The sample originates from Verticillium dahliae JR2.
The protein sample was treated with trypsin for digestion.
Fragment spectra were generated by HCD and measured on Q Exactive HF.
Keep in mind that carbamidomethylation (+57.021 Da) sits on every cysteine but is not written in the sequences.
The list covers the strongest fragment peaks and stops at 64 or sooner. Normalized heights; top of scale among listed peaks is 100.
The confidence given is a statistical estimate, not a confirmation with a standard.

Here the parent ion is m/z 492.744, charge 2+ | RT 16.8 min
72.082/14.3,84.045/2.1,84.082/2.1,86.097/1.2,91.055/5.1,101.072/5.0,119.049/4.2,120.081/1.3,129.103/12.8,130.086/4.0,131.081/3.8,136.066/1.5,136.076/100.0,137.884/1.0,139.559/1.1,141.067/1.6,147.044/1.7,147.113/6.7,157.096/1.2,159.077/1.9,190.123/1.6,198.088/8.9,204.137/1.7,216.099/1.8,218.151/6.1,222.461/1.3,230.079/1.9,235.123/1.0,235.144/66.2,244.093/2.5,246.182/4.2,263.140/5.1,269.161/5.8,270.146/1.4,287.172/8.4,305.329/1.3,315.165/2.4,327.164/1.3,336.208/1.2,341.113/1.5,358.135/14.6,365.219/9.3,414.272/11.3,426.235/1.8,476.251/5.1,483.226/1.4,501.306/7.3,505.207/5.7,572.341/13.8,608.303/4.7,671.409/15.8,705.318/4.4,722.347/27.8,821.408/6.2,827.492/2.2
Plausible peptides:
1. YVNDQFAK, probability 99%
Modified residues: none
Explained intensity: 72%
Backbone bonds with an ion: 6 of 7
Protein's organism: Verticillium dahliae
Neutral mass: 983.473 Da
Order not shown by the fragments: D4-Q5
Ions assigned: imm(V) = 72.082; imm(Q-NH3) = 84.045; imm(K-NH3) = 84.082; imm(Q) = 101.072; imm(F) = 120.081; y1-H2O = 129.103; y1-NH3 = 130.086; imm(Y) = 136.076; y1 = 147.113; y2 = 218.151; internal-ND = 230.079; a2 = 235.144; internal-DQ = 244.093; b2 = 263.140; internal-NDQ = 358.135; y3 = 365.219; y4-NH3 = 476.251; internal-NDQF = 505.207; y5 = 608.303; y6-NH3 = 705.318; y6 = 722.347; y7 = 821.408
Probable co-eluting peptide: GTGVVASPAVK, 2+, precursor 493.29. Ions: b2 = 159.077; b3 = 216.099; y2 = 246.182; b4 = 315.165; y4 = 414.272; y5 = 501.306; y6 = 572.341; y7 = 671.409